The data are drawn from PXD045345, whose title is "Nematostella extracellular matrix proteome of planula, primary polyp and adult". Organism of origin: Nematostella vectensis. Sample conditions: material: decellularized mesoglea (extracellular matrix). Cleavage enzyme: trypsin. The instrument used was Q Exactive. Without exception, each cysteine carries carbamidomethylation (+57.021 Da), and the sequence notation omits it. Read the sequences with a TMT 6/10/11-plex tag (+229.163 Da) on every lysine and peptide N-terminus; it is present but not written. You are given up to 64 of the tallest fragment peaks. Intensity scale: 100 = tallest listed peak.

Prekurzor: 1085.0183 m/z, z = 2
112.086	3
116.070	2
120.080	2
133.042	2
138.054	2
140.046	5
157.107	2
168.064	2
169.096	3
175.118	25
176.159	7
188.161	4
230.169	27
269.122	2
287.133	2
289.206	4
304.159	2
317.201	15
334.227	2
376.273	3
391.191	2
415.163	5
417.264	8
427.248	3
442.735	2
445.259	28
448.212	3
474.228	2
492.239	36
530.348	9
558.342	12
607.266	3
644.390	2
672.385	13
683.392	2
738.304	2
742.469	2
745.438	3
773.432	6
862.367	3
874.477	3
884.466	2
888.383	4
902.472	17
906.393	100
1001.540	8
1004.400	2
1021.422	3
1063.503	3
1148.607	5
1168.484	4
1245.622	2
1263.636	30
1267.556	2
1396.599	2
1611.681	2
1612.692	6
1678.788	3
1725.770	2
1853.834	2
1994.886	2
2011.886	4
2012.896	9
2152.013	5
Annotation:
| m/z | ion |
|---|---|
| 175.118 | y1 |
| 304.159 | y2 |
| 391.191 | y3 |
| 492.239 | y4 |
| 607.266 | y5 |
| 738.304 | y6 |
| 906.393 | y8 |
| 1021.422 | y9 |
| 1168.484 | y10 |
| 1267.556 | y11 |
| 1396.599 | y12 |
| 1611.681 | y14 |
| 317.201 | b1 |
| 445.259 | b2 |
| 558.342 | b3 |
| 672.385 | b4 |
| 773.432 | b5 |
| 902.472 | b6 |
| 1001.540 | b7 |
| 1148.607 | b8 |
| 1263.636 | b9 |
| 157.107 | y1-18 |
| 287.133 | y2-17 |
| 474.228 | y4-18 |
| 888.383 | y8-18 |
| 1004.400 | y9-17 |
| 427.248 | b2-18 |
| 884.466 | b6-18 |
| 1245.622 | b9-18 |
| 289.206 | a1 |
| 417.264 | a2 |
| 530.348 | a3 |
| 644.390 | a4 |
| 745.438 | a5 |
| 874.477 | a6 |
| 169.096 | internal PA |
| 415.163 | internal DPAM |
| 112.086 | R-17 immonium |
| 120.080 | F immonium |
| 230.169 | tag ion |
Candidate sequences:
1) SQINTEVFDPAMDTSER [0.99]
Mods: only the fixed ones; Calculated monoisotopic mass: 2168.0259 Da; Error: -1.8 ppm; Bond coverage: 15 of 16; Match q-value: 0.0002; Species: Nematostella vectensis; Stretches of unproven order: P10-A11